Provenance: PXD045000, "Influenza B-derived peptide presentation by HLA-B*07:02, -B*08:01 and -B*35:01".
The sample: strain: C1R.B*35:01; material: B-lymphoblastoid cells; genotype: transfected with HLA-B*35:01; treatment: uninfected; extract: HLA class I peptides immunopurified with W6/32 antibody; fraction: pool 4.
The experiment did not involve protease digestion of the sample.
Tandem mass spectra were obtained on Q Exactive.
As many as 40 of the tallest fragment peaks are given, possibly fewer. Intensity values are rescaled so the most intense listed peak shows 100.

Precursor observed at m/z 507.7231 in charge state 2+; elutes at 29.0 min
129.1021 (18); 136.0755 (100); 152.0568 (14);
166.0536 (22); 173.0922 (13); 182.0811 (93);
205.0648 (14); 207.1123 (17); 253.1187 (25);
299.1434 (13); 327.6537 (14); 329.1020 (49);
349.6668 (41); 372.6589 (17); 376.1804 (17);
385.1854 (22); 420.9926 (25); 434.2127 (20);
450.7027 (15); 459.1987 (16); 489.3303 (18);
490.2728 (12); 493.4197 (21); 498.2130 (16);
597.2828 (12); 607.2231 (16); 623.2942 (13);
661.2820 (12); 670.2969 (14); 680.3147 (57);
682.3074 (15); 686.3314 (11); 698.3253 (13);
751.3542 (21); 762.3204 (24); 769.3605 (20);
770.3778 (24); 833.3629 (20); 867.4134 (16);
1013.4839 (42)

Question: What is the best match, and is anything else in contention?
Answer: M[Oxidation]GVGHYTAY (99%)

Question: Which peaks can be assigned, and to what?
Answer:
182.0811  y1
253.1187  y2
327.6537  y5²⁺
867.4134  y8
205.0648  b2
498.2130  b5
661.2820  b6
762.3204  b7
833.3629  b8
434.2127  b5-CH4SO
597.2828  b6-CH4SO
698.3253  b7-CH4SO
372.6589  b7-H2O²⁺
769.3605  b8-CH4SO
459.1987  int GHYT
136.0755  Imm-Y

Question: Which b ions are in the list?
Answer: b2, b5, b6, b7 and b8.

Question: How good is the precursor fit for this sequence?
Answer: The calculated value is m/z 507.7211, and the resulting error is +3.9 ppm.

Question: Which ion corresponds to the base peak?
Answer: Assignment for m/z 136.0755: Imm-Y, i.e. the immonium ion of tyrosine.